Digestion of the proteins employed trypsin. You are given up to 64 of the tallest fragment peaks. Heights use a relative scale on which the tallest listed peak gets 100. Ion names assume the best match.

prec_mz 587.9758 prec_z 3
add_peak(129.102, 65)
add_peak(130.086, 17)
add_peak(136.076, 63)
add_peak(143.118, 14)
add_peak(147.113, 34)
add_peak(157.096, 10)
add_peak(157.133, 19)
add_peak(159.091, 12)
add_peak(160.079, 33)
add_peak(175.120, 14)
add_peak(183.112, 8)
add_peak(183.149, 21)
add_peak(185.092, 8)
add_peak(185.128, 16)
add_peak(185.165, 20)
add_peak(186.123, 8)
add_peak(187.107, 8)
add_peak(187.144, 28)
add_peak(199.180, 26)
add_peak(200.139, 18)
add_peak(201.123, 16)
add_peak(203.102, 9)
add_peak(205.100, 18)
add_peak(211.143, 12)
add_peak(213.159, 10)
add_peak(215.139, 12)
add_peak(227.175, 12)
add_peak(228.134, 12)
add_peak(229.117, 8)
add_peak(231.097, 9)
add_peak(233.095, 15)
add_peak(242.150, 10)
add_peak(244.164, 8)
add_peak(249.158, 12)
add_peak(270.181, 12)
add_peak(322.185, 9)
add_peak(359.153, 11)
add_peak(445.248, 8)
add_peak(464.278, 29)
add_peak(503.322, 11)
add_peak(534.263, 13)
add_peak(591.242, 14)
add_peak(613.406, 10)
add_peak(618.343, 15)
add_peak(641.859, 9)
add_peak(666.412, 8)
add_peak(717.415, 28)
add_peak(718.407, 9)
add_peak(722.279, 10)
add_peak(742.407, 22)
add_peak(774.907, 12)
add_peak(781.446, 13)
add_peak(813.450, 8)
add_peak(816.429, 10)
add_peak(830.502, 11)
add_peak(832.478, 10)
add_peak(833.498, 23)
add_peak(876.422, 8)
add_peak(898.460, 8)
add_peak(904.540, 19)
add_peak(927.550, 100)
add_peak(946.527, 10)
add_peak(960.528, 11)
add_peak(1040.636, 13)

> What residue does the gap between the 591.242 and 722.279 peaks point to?
The gap amounts to 131.037; the matching residue is methionine (M) at residue mass 131.040.

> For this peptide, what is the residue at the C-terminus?
Residue: lysine (K).

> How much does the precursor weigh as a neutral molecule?
1760.906 Da. Working: subtract the proton mass 1.00728 from the m/z, then multiply by 3.

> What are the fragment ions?
129.10 (y_1-H2O+); 130.09 (y_1-NH3+); 147.11 (y_1+); 205.10 (a_2+); 233.10 (b_2+); 359.15 (int. TEQ); 464.28 (y_8++); 503.32 (y_4+); 591.24 (b_5+); 618.34 (y_5+); 641.86 (y_11-NH3++); 717.42 (y_6+); 722.28 (b_6+); 830.50 (y_7+); 927.55 (y_8+); 1040.64 (y_9+)

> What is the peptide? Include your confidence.
MTTEQMLPIVDKLDK
Probability correct: 0.99
Runners-up: none found